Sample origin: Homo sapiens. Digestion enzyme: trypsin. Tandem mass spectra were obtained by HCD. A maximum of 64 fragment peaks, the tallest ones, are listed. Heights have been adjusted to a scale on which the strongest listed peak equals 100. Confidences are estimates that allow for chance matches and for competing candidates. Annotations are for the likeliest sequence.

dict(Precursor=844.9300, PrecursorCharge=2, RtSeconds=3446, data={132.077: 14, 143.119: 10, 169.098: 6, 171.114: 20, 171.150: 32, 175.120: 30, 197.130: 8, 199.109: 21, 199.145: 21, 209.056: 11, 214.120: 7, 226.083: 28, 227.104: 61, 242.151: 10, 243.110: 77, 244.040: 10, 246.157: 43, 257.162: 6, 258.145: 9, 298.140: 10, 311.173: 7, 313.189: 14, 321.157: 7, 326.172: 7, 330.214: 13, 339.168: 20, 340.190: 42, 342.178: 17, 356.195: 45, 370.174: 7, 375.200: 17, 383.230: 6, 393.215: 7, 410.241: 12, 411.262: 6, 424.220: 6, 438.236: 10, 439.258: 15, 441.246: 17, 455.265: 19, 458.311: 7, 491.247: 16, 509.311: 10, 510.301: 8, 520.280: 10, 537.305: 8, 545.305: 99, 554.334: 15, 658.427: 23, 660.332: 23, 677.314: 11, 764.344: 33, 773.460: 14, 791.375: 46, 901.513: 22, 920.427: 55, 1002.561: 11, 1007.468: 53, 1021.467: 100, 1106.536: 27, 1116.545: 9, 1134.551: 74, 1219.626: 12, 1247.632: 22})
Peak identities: 143.119 -> internal GL-CO; 171.114 -> internal GL; 171.150 -> a2; 175.120 -> y1; 199.145 -> b2; 214.120 -> internal VN; 242.151 -> internal QL; 243.110 -> internal NQ; 246.157 -> y2; 313.189 -> b3; 342.178 -> internal VNQ; 356.195 -> internal NQL; 375.200 -> y3; 424.220 -> b4-NH3; 441.246 -> b4; 455.265 -> internal VNQL; 537.305 -> b5-NH3; 545.305 -> y5; 554.334 -> b5; 660.332 -> y6; 791.375 -> y7; 920.427 -> y8; 1021.467 -> y9; 1116.545 -> y10-H2O; 1134.551 -> y10; 1247.632 -> y11
Candidate sequences:
- VVNQLLTEMDGLEAR isolated at M+1 0.90
Mods: none; Intensity explained: 58%; Bonds covered: 12 of 14; Protein: Nuclear valosin-containing protein-like (NVL, O15381); Position in protein: 701-715; Measured neutral mass: 1687.845 Da (M+1 peak); Residues the ladder does not order: G11-L12